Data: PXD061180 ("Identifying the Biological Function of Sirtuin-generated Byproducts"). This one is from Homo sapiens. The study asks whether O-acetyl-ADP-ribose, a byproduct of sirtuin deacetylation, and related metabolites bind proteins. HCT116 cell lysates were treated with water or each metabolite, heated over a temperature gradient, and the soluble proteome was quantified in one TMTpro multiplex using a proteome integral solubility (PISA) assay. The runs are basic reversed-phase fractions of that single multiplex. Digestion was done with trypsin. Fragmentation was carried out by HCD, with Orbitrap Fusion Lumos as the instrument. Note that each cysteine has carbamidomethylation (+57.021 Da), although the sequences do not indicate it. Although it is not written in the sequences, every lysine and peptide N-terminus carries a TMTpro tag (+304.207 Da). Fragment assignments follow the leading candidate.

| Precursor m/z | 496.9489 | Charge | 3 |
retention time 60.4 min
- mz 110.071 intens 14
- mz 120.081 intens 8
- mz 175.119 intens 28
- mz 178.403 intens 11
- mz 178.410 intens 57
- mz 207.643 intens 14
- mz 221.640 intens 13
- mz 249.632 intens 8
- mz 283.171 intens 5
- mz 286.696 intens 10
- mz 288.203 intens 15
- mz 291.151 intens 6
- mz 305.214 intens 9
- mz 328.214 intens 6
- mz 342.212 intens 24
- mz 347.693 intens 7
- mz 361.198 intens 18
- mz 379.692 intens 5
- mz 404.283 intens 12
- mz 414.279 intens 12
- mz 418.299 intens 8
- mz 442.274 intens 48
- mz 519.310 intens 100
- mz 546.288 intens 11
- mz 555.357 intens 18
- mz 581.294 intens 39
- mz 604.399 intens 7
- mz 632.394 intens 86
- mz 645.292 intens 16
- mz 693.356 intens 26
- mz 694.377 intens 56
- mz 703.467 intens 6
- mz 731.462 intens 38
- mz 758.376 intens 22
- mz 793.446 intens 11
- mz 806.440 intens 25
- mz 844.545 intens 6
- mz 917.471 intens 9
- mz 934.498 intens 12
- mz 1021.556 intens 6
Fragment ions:
- 175.119: y1
- 361.198: y2
- 249.632: y3++
- 645.292: y4
- 758.376: y5
- 379.692: y5++
- 404.283: b1
- 519.310: b2
- 632.394: b3
- 731.462: b4
- 844.545: b5
- 581.294: y4-CH4SO
- 694.377: y5-CH4SO
- 347.693: y5-CH4SO++
- 793.446: y6-CH4SO
- 1021.556: y8-CH4SO
- 604.399: a3
- 703.467: a4
- 110.071: immonium H
- 305.214: cleaved tag
Candidate: VDLVLM(ox)HWR
Assignment confidence: 99%
Chemical formula: C62[13C]7H110N16[15N]2O16S; Calculated monoisotopic mass: 1487.8243 Da; Explained intensity: 60%; From protein: DnaJ homolog subfamily C member 13 (DNAJC13, O75165); Organism: Homo sapiens; Stretches of unproven order: none